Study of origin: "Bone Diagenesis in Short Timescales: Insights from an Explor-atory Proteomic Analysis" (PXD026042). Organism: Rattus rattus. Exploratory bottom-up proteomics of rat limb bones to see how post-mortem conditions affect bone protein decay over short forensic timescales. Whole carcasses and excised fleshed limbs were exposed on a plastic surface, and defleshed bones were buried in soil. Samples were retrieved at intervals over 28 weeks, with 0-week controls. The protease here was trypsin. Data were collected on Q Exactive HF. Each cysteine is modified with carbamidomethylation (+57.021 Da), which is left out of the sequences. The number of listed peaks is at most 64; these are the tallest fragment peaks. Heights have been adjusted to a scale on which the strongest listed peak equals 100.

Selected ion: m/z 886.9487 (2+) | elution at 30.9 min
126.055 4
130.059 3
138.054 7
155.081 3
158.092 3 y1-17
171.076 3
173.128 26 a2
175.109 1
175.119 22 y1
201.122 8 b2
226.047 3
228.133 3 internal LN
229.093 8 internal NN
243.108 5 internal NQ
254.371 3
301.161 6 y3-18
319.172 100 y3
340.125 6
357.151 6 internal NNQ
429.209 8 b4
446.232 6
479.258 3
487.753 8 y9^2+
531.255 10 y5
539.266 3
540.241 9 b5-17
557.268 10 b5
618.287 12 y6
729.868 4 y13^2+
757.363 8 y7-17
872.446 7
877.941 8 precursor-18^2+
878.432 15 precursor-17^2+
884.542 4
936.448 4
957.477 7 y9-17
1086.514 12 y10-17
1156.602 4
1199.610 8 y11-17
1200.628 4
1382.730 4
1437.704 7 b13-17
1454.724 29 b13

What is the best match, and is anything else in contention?
SLNNQIESIRSPDGSR
Posterior probability: 0.99

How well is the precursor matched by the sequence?
Theory gives m/z 886.9479; the error is then +0.9 ppm.